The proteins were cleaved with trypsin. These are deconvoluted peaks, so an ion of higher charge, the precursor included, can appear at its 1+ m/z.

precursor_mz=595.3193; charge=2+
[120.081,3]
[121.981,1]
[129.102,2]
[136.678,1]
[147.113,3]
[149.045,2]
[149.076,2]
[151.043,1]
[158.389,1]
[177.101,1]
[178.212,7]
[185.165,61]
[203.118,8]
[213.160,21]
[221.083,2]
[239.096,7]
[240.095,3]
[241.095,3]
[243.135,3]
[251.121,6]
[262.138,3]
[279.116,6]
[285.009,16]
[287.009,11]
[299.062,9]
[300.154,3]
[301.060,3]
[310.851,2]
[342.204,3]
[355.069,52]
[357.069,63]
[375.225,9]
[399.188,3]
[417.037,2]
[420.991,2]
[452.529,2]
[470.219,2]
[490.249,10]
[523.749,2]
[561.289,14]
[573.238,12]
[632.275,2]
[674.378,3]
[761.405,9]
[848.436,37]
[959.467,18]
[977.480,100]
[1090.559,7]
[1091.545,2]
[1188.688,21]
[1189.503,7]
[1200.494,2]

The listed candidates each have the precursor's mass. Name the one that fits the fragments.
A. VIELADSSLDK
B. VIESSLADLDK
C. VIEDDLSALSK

Answer: B

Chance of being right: 99%
Peak assignments:
* 129.102 = y1-H2O
* 147.113 = y1
* 185.165 = a2
* 213.160 = b2
* 243.135 = int. IE
* 262.138 = y2
* 300.154 = int. LAD
* 342.204 = b3
* 375.225 = y3
* 490.249 = y4
* 561.289 = y5
* 674.378 = y6
* 761.405 = y7
* 848.436 = y8
* 959.467 = y9-H2O
* 977.480 = y9
* 1090.559 = y10